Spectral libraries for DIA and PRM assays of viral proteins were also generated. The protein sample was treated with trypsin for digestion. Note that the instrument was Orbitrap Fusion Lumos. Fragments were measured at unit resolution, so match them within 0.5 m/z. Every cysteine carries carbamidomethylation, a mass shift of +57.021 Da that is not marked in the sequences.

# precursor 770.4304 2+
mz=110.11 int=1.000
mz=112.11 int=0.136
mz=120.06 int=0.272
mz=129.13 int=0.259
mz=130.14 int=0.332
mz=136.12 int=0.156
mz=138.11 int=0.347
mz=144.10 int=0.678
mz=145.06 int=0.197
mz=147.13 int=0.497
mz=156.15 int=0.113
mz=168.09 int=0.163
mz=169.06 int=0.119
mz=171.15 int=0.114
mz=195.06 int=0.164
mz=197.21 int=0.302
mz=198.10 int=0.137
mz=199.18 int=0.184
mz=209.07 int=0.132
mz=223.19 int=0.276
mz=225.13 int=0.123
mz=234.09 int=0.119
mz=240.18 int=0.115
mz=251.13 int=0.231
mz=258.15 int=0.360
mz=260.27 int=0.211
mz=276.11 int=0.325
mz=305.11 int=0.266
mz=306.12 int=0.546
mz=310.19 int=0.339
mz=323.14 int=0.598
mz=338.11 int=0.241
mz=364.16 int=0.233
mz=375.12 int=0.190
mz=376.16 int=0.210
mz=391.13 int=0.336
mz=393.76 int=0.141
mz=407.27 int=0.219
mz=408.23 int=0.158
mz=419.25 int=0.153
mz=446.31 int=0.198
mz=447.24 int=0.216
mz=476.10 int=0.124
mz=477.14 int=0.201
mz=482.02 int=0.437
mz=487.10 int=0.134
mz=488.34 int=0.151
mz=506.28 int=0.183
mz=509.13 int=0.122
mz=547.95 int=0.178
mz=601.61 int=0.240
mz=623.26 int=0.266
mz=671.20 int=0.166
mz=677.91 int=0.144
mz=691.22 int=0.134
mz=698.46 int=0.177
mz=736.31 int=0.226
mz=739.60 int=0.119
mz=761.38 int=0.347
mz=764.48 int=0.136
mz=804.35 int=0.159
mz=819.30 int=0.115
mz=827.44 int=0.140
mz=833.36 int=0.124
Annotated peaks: 110.11: imm. H | 120.06: imm. F | 129.13: y1-H2O | 147.13: y1 | 168.09: b2-H2O | 260.27: y2 | 305.11: b3-H2O | 306.12: b3-NH3 | 323.14: b3 | 407.27: y3 | 419.25: b4-NH3 | 506.28: b5-NH3 | 623.26: y5 | 677.91: y12^2 | 736.31: y6 | 761.38: p-H2O^2 | 804.35: b8
Assignment: QGHISPALLSEFLK (99%)
Precursor error: +0.4 ppm; Explained intensity: 36%